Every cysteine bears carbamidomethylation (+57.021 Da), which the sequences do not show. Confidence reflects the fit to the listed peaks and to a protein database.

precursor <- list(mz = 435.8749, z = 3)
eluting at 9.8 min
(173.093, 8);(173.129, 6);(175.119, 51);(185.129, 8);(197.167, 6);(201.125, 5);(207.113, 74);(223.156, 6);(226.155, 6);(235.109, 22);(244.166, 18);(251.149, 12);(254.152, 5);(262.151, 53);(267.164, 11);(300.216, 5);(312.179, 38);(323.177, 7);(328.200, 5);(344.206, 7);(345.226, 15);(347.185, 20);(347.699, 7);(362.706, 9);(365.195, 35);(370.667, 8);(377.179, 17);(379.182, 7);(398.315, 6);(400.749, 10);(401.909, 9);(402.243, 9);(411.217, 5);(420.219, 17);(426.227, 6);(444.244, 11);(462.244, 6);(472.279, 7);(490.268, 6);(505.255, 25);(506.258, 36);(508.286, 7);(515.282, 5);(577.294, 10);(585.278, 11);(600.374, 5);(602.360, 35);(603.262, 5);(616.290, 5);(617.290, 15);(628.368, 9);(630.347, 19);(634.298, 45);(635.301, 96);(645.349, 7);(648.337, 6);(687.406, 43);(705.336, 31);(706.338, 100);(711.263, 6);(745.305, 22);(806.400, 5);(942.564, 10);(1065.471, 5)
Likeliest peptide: HLNPVCGTDHR
Certainty: high, 99%
Chemical formula: C53H84N20O17S | Monoisotopic mass: 1304.6044 Da | Share of listed intensity explained: 19% | Backbone bonds with an ion: 7 of 10 | Measured neutral mass: 1304.603 Da | Stretches of unproven order: H1-L2, G7-D9
Peak annotations:
(173.093, 8) n/a;(173.129, 6) n/a;(175.119, 51) y1;(185.129, 8) n/a;(197.167, 6) n/a;(201.125, 5) n/a;(207.113, 74) n/a;(223.156, 6) a2;(226.155, 6) n/a;(235.109, 22) n/a;(244.166, 18) n/a;(251.149, 12) b2;(254.152, 5) n/a;(262.151, 53) n/a;(267.164, 11) n/a;(300.216, 5) n/a;(312.179, 38) y2;(323.177, 7) n/a;(328.200, 5) n/a;(344.206, 7) n/a;(345.226, 15) n/a;(347.185, 20) b3-H2O;(347.699, 7) n/a;(362.706, 9) n/a;(365.195, 35) b3;(370.667, 8) n/a;(377.179, 17) n/a;(379.182, 7) n/a;(398.315, 6) n/a;(400.749, 10) n/a;(401.909, 9) n/a;(402.243, 9) n/a;(411.217, 5) n/a;(420.219, 17) n/a;(426.227, 6) n/a;(444.244, 11) b4-H2O;(462.244, 6) b4;(472.279, 7) n/a;(490.268, 6) n/a;(505.255, 25) n/a;(506.258, 36) n/a;(508.286, 7) n/a;(515.282, 5) n/a;(577.294, 10) n/a;(585.278, 11) y5;(600.374, 5) n/a;(602.360, 35) n/a;(603.262, 5) n/a;(616.290, 5) n/a;(617.290, 15) n/a;(628.368, 9) n/a;(630.347, 19) n/a;(634.298, 45) n/a;(635.301, 96) n/a;(645.349, 7) n/a;(648.337, 6) n/a;(687.406, 43) n/a;(705.336, 31) n/a;(706.338, 100) n/a;(711.263, 6) n/a;(745.305, 22) y6;(806.400, 5) n/a;(942.564, 10) n/a;(1065.471, 5) n/a
Likely also present: YAECGLR (2+), giving b2 235.109, y3 345.226, y4 505.255, y5 634.298, y6 705.336

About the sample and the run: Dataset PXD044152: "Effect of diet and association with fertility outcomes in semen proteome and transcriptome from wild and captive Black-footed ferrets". The sample originates from Mustela nigripes. Semen pellets lysed in RIPA buffer with protease/phosphatase inhibitors; S-Trap tryptic digestion; C18 nanoLC (60 min) on Orbitrap Exploris 480, data-dependent top-30 HCD acquisition; label-free quantification with MSFragger/IonQuant. Sample conditions: material: semen (pooled by diet group); method: C18 nanoLC 60 min, Orbitrap Exploris 480, data-dependent acquisition. The protease here was trypsin.